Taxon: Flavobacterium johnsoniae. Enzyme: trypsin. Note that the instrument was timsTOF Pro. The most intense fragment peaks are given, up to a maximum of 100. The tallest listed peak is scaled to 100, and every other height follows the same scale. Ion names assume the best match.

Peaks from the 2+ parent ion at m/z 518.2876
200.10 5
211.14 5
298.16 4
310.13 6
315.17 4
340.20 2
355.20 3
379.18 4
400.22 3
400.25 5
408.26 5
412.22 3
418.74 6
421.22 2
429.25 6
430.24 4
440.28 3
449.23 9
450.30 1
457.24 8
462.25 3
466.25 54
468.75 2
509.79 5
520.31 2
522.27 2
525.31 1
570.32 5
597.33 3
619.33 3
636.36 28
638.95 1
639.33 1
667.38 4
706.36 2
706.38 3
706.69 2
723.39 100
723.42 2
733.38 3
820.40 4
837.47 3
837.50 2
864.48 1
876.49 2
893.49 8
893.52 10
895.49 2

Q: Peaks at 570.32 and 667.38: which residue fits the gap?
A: The residue mass of proline (P) is 97.05, which matches the gap of 97.06.

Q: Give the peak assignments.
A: b3 = 200.10, internal-LP = 211.14, internal-SGLP = 355.20, b5 = 400.22, y8 2+ = 418.74, y4-NH3 = 449.23, b6 = 457.24, y4 = 466.25, b7 = 570.32, y6-NH3 = 619.33, y6 = 636.36, b8 = 667.38, y7-NH3 = 706.36, b9-H2O = 706.38, y7 = 723.39, y9 = 893.49

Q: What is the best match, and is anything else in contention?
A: AAGISGLPGHR
Confidence: 0.99

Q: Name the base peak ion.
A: At m/z 723.39 the ion is y7, which denotes the last 7 residues (SGLPGHR), charge 1+.